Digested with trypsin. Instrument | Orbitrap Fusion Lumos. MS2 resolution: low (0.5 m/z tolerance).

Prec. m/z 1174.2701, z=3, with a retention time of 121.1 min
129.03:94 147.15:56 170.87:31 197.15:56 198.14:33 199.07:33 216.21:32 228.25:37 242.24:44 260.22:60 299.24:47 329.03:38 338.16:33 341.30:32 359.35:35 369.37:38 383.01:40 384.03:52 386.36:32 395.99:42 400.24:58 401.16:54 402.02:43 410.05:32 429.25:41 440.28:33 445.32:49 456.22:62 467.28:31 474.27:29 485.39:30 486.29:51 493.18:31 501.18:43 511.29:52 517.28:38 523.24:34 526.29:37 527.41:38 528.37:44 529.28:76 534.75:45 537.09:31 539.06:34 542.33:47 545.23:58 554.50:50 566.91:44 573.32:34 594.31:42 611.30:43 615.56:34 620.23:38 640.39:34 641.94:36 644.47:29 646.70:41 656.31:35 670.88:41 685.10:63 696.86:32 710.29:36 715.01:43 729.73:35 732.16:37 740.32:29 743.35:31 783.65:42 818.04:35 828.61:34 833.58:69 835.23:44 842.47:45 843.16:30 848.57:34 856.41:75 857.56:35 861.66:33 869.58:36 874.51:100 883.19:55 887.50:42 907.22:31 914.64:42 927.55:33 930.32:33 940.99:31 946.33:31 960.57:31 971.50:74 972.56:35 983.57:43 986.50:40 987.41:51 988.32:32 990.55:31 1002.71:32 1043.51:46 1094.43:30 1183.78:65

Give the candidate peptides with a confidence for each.
KVANDQSIDLVVDANTVAYNSSDVKDITADVLK
How sure: 99%

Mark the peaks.
147.15 (y1+), 260.22 (y2+), 359.35 (y3+), 474.27 (y4+), 545.23 (y5+), 874.51 (y8+), 1002.71 (y9+), 228.25 (b2+), 299.24 (b3+), 656.31 (b6+), 743.35 (b7+), 856.41 (b8+), 971.50 (b9+), 842.47 (b16++), 927.55 (b18++), 242.24 (y2-H2O+), 341.30 (y3-H2O+), 857.56 (b8+ isotope), 972.56 (b9+ isotope)